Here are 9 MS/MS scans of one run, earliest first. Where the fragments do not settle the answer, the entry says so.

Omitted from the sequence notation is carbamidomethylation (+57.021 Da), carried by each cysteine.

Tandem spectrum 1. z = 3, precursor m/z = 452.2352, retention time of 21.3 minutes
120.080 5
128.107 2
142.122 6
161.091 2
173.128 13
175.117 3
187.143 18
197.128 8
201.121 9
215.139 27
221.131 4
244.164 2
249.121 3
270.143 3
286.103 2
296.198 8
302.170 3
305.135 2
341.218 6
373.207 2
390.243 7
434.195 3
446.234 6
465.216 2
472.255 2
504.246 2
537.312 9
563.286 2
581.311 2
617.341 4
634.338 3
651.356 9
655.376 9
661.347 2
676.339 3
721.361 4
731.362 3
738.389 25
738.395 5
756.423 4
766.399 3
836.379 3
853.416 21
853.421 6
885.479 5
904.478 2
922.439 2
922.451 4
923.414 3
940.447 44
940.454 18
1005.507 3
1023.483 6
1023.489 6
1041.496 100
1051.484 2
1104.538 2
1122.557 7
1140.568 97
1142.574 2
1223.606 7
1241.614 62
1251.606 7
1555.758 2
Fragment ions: 120.080 = imm(F); 173.128 = int. TV-CO; 175.117 = y1; 187.143 = a2; 197.128 = b2-H2O; 201.121 = int. TV; 215.139 = b2; 296.198 = b3-H2O; 302.170 = int. TVT; 390.243 = y3; 446.234 = parent-H2O+++; 537.312 = y4; 634.338 = y5-NH3; 651.356 = y5; 721.361 = y6-NH3; 738.389 = y6; 836.379 = y7-NH3; 853.416 = y7; 922.439 = y8-H2O; 923.414 = y8-NH3; 940.447 = y8; 1023.483 = y9-H2O; 1041.496 = y9; 1122.557 = y10-H2O; 1140.568 = y10; 1223.606 = y11-H2O; 1241.614 = y11
Best match: ITVTSDSNFSKR [0.99]
Chemical formula: C57H95N17O21 | Precursor mass error: -3.7 ppm | Share of listed intensity explained: 78% | Cleavages seen: 10 of 11 | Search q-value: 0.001

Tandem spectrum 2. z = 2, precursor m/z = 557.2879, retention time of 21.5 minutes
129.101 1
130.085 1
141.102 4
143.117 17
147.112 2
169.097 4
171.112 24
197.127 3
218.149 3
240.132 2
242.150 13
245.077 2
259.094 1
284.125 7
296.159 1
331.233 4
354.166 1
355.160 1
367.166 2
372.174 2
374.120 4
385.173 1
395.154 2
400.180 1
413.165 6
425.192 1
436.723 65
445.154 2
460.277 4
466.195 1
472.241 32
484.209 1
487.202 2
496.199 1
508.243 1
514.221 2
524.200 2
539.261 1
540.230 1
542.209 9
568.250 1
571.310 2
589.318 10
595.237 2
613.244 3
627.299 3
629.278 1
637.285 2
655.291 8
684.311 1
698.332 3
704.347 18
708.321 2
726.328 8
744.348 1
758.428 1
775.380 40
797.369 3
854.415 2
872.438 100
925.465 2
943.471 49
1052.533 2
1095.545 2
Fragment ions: 129.101 = y1-H2O; 130.085 = y1-NH3; 141.102 = int. AP-CO; 143.117 = a2; 147.112 = y1; 169.097 = int. AP; 171.112 = b2; 218.149 = y2; 240.132 = int. APA; 242.150 = b3; 245.077 = int. DE; 259.094 = int. EE; 284.125 = int. PAD; 331.233 = y3; 354.166 = int. EEL-H2O; 355.160 = int. APAD; 372.174 = int. EEL; 374.120 = int. DEE; 413.165 = int. PADE; 436.723 = y8++; 445.154 = int. ADEE; 460.277 = y4; 472.241 = y9++; 487.202 = int. DEEL; 542.209 = int. PADEE; 571.310 = y5-H2O; 589.318 = y5; 655.291 = int. PADEEL; 704.347 = y6; 775.380 = y7; 854.415 = y8-H2O; 872.438 = y8; 925.465 = y9-H2O; 943.471 = y9
Best match: AVAPADEELAK [0.99]
Chemical formula: C48H80N12O18 | Precursor mass error: -9.1 ppm | Share of listed intensity explained: 89% | Cleavages seen: 9 of 10 | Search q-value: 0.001

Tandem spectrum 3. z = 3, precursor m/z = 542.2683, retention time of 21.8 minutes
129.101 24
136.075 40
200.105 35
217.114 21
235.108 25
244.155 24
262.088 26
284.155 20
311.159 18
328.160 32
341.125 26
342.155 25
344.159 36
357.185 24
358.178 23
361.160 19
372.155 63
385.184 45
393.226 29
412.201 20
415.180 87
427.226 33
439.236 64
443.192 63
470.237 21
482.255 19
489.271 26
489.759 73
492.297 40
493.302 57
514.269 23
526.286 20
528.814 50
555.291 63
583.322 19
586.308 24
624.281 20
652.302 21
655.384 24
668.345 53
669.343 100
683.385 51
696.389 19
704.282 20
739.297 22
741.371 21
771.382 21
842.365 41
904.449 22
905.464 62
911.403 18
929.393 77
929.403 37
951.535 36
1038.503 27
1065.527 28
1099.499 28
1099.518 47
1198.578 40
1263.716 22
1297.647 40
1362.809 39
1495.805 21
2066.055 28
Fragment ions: 129.101 = y1-H2O; 200.105 = b3; 328.160 = b4; 427.226 = b5; 555.291 = y5; 583.322 = b7; 652.302 = y6-H2O; 842.365 = y8; 911.403 = y9-H2O; 929.393 = y9; 1099.499 = y11; 1198.578 = y12; 1297.647 = y13
Best match: AGAQVVGISGDDPSSHK [0.99]
Chemical formula: C67H109N21O26 | Precursor mass error: -1.3 ppm | Share of listed intensity explained: 21% | Cleavages seen: 8 of 16 | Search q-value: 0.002

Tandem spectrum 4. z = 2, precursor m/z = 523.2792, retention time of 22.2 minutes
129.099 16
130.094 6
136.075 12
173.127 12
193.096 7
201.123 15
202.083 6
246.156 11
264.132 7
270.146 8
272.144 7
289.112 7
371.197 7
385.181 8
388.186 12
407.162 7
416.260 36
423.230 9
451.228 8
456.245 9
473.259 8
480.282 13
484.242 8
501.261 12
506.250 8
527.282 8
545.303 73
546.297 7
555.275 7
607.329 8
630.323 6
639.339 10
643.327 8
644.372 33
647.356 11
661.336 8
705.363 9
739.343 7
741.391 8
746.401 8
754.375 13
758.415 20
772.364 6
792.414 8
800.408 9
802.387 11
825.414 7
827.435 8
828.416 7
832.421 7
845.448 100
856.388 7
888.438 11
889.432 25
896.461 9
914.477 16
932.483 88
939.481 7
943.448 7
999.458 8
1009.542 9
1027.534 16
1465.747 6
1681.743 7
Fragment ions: 173.127 = a2; 201.123 = b2; 202.083 = int. SN; 246.156 = y2; 270.146 = b3-H2O; 289.112 = int. SSN; 371.197 = y7-NH3++; 416.260 = y4; 423.230 = y8++; 484.242 = b5-NH3; 501.261 = b5; 545.303 = y5; 644.372 = y6; 741.391 = y7-NH3; 758.415 = y7; 800.408 = b8; 827.435 = y8-H2O; 828.416 = y8-NH3; 845.448 = y8; 914.477 = y9-H2O; 932.483 = y9
Best match: ISSNVEGIAR [0.98]
Chemical formula: C43H76N14O16 | Precursor mass error: -12.0 ppm | Share of listed intensity explained: 56% | Cleavages seen: 7 of 9 | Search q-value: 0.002

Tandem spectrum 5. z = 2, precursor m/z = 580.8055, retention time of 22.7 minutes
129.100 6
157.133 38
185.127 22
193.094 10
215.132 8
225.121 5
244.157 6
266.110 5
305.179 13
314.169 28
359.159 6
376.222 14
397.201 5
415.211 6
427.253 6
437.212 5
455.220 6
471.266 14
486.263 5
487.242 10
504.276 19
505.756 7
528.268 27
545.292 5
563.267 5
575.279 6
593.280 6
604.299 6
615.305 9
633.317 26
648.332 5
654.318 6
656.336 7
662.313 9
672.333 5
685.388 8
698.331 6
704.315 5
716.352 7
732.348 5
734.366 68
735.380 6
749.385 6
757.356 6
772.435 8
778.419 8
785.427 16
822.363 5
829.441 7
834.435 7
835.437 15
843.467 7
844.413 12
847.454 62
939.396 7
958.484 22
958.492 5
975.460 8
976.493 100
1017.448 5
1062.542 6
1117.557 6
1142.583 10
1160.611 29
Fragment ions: 129.100 = y1-H2O; 157.133 = a2; 185.127 = b2; 305.179 = y3; 314.169 = b3; 376.222 = y4; 427.253 = b4; 486.263 = y5-H2O; 487.242 = y5-NH3; 504.276 = y5; 545.292 = y10++; 615.305 = y6-H2O; 633.317 = y6; 716.352 = y7-H2O; 734.366 = y7; 829.441 = y8-H2O; 847.454 = y8; 958.484 = y9-H2O; 976.493 = y9; 1160.611 = parent
Best match: AIELTEQAGTK [0.99]
Chemical formula: C49H85N13O19 | Precursor mass error: -10.3 ppm | Share of listed intensity explained: 60% | Cleavages seen: 8 of 10 | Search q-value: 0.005

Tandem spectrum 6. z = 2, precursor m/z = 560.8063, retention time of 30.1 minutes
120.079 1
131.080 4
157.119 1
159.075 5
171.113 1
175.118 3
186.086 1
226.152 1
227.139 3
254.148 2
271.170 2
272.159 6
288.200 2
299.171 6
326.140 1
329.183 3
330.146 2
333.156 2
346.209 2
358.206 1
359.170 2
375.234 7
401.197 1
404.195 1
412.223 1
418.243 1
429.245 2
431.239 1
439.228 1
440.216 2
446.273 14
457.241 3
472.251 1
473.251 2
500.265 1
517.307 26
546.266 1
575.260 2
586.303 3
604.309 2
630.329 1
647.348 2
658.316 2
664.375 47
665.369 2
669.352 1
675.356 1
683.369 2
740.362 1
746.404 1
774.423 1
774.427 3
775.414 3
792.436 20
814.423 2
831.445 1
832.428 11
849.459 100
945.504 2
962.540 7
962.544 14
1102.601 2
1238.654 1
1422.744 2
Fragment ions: 120.079 = imm(F); 131.080 = a2; 159.075 = b2; 171.113 = int. IG; 175.118 = y1; 186.086 = int. GQ; 254.148 = b3-H2O; 272.159 = b3; 288.200 = y2; 299.171 = int. IGQ; 329.183 = b4; 333.156 = int. GQF; 358.206 = y3-NH3; 375.234 = y3; 404.195 = int. GQFA; 429.245 = y4-NH3; 439.228 = b5-H2O; 440.216 = b5-NH3; 446.273 = y4; 457.241 = b5; 517.307 = y5; 586.303 = b6-H2O; 604.309 = b6; 647.348 = y6-NH3; 658.316 = b7-NH3; 664.375 = y6; 675.356 = b7; 774.427 = y7-H2O; 775.414 = y7-NH3; 792.436 = y7; 831.445 = y8-H2O; 832.428 = y8-NH3; 849.459 = y8; 945.504 = y9-NH3; 962.544 = y9
Best match: SAIGQFAASIR [0.99]
Chemical formula: C49H81N15O15 | Precursor mass error: -5.0 ppm | Share of listed intensity explained: 86% | Cleavages seen: 9 of 10 | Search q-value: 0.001

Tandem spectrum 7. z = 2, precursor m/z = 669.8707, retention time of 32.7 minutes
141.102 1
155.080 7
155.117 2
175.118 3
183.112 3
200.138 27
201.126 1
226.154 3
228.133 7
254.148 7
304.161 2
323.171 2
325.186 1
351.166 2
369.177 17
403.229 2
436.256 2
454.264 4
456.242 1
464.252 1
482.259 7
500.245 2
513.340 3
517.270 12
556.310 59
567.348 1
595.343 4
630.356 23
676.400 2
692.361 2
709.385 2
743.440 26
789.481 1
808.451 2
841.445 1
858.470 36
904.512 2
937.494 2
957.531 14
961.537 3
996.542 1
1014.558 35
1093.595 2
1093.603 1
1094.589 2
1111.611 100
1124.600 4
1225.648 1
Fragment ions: 155.080 = int. PG; 175.118 = y1; 200.138 = a2; 228.133 = b2; 254.148 = int. PGV; 304.161 = y2; 325.186 = b3; 369.177 = int. PGVD; 403.229 = y3; 456.242 = int. DIIN; 464.252 = b5-NH3; 482.259 = int. PGVDI; 500.245 = y4-NH3; 517.270 = y4; 556.310 = y10++; 595.343 = int. PGVDII; 630.356 = y5; 692.361 = b7-NH3; 709.385 = b7; 743.440 = y6; 841.445 = y7-NH3; 858.470 = y7; 957.531 = y8; 996.542 = y9-H2O; 1014.558 = y9; 1093.603 = y10-H2O; 1094.589 = y10-NH3; 1111.611 = y10
Best match: NIPGVDIINVER [0.99]
Chemical formula: C58H99N17O19 | Precursor mass error: -2.6 ppm | Share of listed intensity explained: 90% | Cleavages seen: 10 of 11 | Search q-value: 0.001

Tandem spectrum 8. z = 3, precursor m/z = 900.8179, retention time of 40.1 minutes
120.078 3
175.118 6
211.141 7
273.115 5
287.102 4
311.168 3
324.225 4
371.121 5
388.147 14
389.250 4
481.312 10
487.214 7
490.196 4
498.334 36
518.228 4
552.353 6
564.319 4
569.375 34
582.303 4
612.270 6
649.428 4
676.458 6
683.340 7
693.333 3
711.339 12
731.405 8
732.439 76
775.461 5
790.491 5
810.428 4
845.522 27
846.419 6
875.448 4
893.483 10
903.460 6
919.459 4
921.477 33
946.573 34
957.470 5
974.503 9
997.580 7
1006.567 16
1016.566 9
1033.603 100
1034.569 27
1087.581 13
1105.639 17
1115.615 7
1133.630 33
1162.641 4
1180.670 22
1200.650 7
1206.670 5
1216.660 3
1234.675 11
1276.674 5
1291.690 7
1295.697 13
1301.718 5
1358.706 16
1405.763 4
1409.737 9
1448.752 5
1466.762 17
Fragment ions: 175.118 = y1; 324.225 = int. PII; 388.147 = int. TGND; 481.312 = y4-NH3; 498.334 = y4; 552.353 = y5-NH3; 569.375 = y5; 612.270 = b5; 693.333 = b6-H2O; 711.339 = b6; 732.439 = y6; 845.522 = y7; 893.483 = a8; 903.460 = b8-H2O; 919.459 = b17-H2O++; 921.477 = b8; 946.573 = y8; 1006.567 = a9; 1033.603 = y9; 1034.569 = b9; 1105.639 = a10; 1115.615 = b10-H2O; 1133.630 = b10; 1180.670 = y10; 1216.660 = b11-H2O; 1234.675 = b11; 1291.690 = b12; 1295.697 = y11; 1409.737 = y12; 1448.752 = y13-H2O; 1466.762 = y13
Best match: EDNPRVPIIVTGNDFSTLYAPLIR [0.99]
Chemical formula: C122H194N32O37 | Precursor mass error: +1.3 ppm | Share of listed intensity explained: 76% | Cleavages seen: 16 of 23 | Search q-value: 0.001

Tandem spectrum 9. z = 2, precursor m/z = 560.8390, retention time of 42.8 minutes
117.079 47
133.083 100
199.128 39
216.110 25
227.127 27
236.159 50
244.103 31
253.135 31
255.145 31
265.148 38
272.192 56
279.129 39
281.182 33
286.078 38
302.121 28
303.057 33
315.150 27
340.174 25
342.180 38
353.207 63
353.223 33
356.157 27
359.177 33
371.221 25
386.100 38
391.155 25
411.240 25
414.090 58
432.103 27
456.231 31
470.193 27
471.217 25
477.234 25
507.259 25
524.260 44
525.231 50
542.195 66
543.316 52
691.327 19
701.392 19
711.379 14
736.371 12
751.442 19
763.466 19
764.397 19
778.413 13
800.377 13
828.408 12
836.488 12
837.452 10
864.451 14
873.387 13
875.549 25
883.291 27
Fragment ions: no ion series assigned
Best match: no confident match

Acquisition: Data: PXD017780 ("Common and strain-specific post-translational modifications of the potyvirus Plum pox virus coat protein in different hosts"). Phosphorylation and O-GlcNAcylation of the Plum pox virus coat protein were mapped in virions purified from different hosts and virus strains. This run is a phosphopeptide-enriched sample of virions from Prunus persica infected with the PPV-5'BD-GFP clone. Protease used: trypsin. Which instrument? TripleTOF 5600.